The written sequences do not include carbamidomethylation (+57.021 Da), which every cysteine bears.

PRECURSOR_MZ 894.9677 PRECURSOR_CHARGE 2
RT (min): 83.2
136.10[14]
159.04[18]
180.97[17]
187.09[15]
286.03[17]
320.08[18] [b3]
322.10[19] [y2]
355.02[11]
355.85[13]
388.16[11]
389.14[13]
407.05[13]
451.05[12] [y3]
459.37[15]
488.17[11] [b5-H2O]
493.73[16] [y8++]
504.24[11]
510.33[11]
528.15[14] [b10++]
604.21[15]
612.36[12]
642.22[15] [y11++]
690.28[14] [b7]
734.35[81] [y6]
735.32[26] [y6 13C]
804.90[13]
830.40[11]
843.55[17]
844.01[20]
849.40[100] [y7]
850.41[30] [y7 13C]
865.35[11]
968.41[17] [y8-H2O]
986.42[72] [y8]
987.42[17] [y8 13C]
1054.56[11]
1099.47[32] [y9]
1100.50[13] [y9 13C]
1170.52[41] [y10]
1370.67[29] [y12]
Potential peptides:
- GDFVSLALHN[Deamidated]GLLEFR (prob. 0.95)
Mods: deamidation on N10; Formula: C82H125N21O24; Precursor mass error: +0.1 ppm; Intensity explained: 67%; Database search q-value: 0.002; Observed mass: 1787.921 Da

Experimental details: Enzymatic digestion was performed using trypsin. Tandem mass spectra were obtained by HCD. Low-resolution MS/MS; allow 0.5 m/z on fragment masses.